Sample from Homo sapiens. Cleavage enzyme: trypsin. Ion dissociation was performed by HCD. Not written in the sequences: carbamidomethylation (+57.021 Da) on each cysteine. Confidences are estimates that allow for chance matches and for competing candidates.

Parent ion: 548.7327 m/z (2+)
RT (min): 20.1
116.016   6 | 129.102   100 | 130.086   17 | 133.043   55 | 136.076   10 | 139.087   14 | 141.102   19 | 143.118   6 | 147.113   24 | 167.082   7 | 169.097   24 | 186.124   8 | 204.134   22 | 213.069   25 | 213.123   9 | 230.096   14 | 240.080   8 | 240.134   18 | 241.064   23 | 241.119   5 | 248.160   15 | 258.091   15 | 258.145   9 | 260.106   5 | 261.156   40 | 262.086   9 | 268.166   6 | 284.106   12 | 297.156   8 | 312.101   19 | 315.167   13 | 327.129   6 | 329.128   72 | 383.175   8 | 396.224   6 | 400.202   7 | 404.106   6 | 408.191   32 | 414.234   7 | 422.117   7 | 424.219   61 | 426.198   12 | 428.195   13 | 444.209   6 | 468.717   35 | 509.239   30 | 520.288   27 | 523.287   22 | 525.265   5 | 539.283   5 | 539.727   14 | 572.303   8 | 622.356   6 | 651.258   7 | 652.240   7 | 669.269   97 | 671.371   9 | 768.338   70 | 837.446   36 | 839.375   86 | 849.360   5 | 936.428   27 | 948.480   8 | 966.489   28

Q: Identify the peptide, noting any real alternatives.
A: CPAVCTCTK
How sure: very strong, 99%

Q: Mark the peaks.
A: y1-H2O = 129.102; y1-NH3 = 130.086; a1 = 133.043; internal PA-CO = 141.102; y1 = 147.113; internal PA = 169.097; a2 = 230.096; b2-H2O = 240.080; y2 = 248.160; b2 = 258.091; internal VC = 260.106; internal CT = 262.086; internal PAV = 268.166; b3 = 329.128; a4 = 400.202; internal CTC-H2O = 404.106; y3 = 408.191; internal CTC = 422.117; b4 = 428.195; y8++ = 468.717; y4 = 509.239; prec-H2O++ = 539.727; y5-H2O = 651.258; y5-NH3 = 652.240; y5 = 669.269; y6 = 768.338; y7 = 839.375; y8 = 936.428

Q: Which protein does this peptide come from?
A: Leucine-rich glioma-inactivated protein 1 (LGI1, O95970), residues 42 to 50.